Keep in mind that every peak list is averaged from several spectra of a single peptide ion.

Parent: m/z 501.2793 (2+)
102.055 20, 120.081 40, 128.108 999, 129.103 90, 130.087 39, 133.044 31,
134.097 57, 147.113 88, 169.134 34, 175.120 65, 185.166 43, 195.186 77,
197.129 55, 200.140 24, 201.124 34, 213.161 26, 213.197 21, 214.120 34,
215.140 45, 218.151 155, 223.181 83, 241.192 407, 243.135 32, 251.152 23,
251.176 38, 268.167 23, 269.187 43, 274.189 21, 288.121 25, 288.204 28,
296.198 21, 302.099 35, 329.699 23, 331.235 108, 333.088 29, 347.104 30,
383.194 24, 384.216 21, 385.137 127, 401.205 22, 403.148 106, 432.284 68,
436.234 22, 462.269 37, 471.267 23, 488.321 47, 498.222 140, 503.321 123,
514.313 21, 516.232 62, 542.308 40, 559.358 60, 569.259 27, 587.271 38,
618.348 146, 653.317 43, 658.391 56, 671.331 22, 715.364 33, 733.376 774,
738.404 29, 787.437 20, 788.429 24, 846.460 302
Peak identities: 128.108 a1, 733.376 y7, 241.192 a2, 846.460 y8, 218.151 y2, 618.348 y6, 503.321 y5, 331.235 y3, 403.148 internal DDAT, 129.103 y1-H2O, 147.113 y1, 432.284 y4, 197.129 internal TL-H2O, 215.140 internal TL, 269.187 b2, 653.317 b6-H2O, 130.087 y1-NH3, 251.176 b2-H2O, 302.099 internal DDA, 201.124 y2-NH3, 715.364 y7-H2O, 288.121 internal DAT, 200.140 y2-H2O, 401.205 internal DATL, 671.331 b6, 384.216 b3
Proposed peptides:
#1 (+42.01)-LLDDATLAK, 99%
Monoisotopic mass: 1000.5441 Da
Cleavages seen: 8 of 8
Stretches of unproven order: none

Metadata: The sample derives from Homo sapiens. Precursors were fragmented using HCD.